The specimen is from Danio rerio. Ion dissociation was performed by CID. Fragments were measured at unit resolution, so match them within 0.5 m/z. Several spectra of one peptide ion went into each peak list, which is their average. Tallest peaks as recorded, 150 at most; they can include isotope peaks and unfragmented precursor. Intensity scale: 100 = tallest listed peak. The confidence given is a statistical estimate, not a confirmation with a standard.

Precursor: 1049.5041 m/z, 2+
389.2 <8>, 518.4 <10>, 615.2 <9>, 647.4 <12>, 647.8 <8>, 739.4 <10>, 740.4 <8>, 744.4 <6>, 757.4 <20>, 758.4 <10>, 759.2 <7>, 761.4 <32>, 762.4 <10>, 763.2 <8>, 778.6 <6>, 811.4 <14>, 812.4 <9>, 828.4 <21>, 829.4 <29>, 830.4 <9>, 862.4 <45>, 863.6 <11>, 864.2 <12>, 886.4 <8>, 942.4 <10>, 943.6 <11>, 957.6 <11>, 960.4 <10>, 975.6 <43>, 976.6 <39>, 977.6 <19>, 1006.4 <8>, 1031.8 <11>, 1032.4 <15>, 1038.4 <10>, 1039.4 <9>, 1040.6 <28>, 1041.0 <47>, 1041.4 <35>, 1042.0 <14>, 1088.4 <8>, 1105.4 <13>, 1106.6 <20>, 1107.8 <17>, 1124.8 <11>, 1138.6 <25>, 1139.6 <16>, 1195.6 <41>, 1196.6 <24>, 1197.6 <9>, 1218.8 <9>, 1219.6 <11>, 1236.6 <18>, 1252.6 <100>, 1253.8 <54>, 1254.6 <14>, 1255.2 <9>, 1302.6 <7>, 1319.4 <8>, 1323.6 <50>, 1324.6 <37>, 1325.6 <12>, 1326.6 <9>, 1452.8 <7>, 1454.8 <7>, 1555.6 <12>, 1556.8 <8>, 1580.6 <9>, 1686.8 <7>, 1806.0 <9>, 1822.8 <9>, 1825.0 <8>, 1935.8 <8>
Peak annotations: 389.2: y3, 518.4: y4, 647.4: y5, 761.4: y6, 862.4: y7, 975.6: y8, 1138.6: y9, 1195.6: y10, 1252.6: y11, 1323.6: y12, 1454.8: y13, 1555.6: y14, 778.6: y14(2+), 960.4: b10, 1236.6: b12, 1580.6: b15, 1822.8: b17, 744.4: y6-17, 757.4: b7-18, 828.4: b8-18, 829.4: b8-17, 886.4: b9-17, 942.4: b10-18, 1219.6: b12-17, 1040.6: p-18(2+), 1041.4: p-17(2+), 762.4: y6 M+1, 830.4: b8-17 M+1, 863.6: y7 M+1, 1139.6: y9 M+1, 1196.6: y10 M+1, 1324.6: y12 M+1
Assignment: VNTVETMAGGYLTNEEIEK [almost certain]
PTMs: none
Molecular formula: C89H144N22O34S
Share of listed intensity explained: 57%
Cleavages seen: 13 of 18
Residues whose order the peaks leave open: V1-E5, E18-K19